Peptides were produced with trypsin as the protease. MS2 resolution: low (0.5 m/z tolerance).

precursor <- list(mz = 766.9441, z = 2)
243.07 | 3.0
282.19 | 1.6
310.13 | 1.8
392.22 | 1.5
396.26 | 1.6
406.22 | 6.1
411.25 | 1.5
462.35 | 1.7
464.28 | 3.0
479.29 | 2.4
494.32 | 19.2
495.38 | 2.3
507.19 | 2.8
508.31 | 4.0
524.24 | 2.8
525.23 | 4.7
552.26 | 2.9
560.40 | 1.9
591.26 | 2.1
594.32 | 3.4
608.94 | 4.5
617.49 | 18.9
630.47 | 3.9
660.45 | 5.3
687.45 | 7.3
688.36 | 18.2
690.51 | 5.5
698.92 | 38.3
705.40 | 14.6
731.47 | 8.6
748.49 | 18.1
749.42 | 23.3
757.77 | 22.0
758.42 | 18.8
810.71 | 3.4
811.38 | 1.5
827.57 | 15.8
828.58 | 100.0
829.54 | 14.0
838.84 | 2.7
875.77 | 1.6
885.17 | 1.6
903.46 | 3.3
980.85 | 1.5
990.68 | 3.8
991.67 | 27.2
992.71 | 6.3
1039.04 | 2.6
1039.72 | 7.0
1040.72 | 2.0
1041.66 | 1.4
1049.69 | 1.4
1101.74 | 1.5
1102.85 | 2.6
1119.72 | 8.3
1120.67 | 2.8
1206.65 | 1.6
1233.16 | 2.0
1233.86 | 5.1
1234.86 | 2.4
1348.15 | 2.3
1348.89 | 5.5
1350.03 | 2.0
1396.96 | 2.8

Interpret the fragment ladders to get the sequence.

Precursor record: m/z 766.9441 | charge 2+ | neutral mass 1531.874 Da.

y ladder as read from the C-terminus, with water plus a proton (19.018) as the base:
y 494.32: +475.30 = a stretch of undetermined residues
y 630.47: +136.15 = a stretch of undetermined residues
y 731.47: +101.00 = T
y 828.58: +97.11 = P
y 991.67: +163.09 = Y
y 1119.72: +128.05 = K/Q
y 1233.86: +114.14 = N
y 1396.96: +163.10 = Y
MH+ exceeds the last y ion by 135.92, corresponding to a stretch of undetermined residues

b ladder (N-terminus first), start = proton (1.007):
b 705.40: +704.39 = a stretch of undetermined residues
b 903.46: +198.06 = perhaps P + T, or V + V (order unknown)
b 1039.72: +136.26 = a stretch of undetermined residues
b 1348.89: +309.17 = a stretch of undetermined residues
Interval from the last b ion to the full peptide (MH+ less H2O): 165.98 = a stretch of undetermined residues

These steps get as far as [gap 135.92]YN(K/Q)YPT[gap 136.26][gap 309.17][gap 165.98], leaving the gaps open.

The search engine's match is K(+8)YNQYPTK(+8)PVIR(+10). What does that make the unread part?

135.92: K(+8), 136.109 by calculation
136.26: K(+8), 136.109 by calculation
309.17: PVI, 309.205 by calculation
165.98: R(+10), 166.109 by calculation
Its calculated mass is 1531.872 Da, and the precursor gives 1531.874.

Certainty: confident
Ion assignments: 494.32 y4; 630.47 y5; 731.47 y6; 828.58 y7; 991.67 y8; 1119.72 y9; 1233.86 y10; 617.49 y10 2+; 1396.96 y11; 698.92 y11 2+; 705.40 b5; 903.46 b7; 1039.72 b8; 1348.89 b11; 810.71 y7-H2O; 524.24 b4-H2O; 525.23 b4-NH3; 687.45 b5-H2O; 688.36 b5-NH3; 757.77 prec-H2O 2+; 495.38 y4 M+1; 829.54 y7 M+1; 992.71 y8 M+1; 1040.72 b8 M+1; 1120.67 y9 M+1; 1234.86 y10 M+1; 1350.03 b11 M+1